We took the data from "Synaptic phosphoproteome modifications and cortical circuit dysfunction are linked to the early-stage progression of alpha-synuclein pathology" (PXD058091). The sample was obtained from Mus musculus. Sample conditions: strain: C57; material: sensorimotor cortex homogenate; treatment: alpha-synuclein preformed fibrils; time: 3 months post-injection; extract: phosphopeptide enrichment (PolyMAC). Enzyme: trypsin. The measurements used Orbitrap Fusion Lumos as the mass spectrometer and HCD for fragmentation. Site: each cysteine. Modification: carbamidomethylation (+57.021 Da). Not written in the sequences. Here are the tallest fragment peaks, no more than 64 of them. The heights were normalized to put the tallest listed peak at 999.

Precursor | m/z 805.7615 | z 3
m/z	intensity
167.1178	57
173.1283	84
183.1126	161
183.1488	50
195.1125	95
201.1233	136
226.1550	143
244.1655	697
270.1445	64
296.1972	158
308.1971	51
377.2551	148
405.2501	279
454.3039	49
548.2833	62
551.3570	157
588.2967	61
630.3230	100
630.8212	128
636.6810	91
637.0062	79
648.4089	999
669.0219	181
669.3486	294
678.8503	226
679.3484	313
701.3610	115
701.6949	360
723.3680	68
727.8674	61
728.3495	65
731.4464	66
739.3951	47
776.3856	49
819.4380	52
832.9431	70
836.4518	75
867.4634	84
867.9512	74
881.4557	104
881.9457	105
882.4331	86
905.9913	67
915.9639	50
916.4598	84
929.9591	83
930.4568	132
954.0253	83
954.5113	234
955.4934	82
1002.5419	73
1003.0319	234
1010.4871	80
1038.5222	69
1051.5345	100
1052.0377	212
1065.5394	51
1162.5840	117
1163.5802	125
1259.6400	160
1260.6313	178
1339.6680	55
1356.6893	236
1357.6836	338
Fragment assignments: 244.17: y2, 454.30: y4, 551.36: y5, 648.41: y6, 1065.54: y9, 1051.53: y20^2, 701.36: y20^3, 201.12: b2, 226.16: y2-H2O, 731.45: y7-H3PO4, 1162.58: y10-NH3, 954.03: y19-H3PO4^2, 1002.54: y20-H3PO4^2, 183.11: b2-H2O, 296.20: b3-H2O, 173.13: a2, 308.20: internal IPP, 405.25: internal IPPP, 1052.04: y20^2 M+1, 1163.58: y10-NH3 M+1
Best hit: VTIPPPSSSVAISNHVT(ph)PPPIPK
How sure: highly likely, 85%
Lower-ranked matches: n/a
Monoisotopic mass: 2414.2611 Da | Error: +0.7 ppm | Explained intensity: 42% | Bonds covered: 7 of 22 | Protein: Adaptin ear-binding coat-associated protein 1 (Necap1, Q9CR95) | Organism: Mus musculus | Order not fixed by the main ion series: V1-T2, P4-N14, H15-T17, P20-I21, P22-K23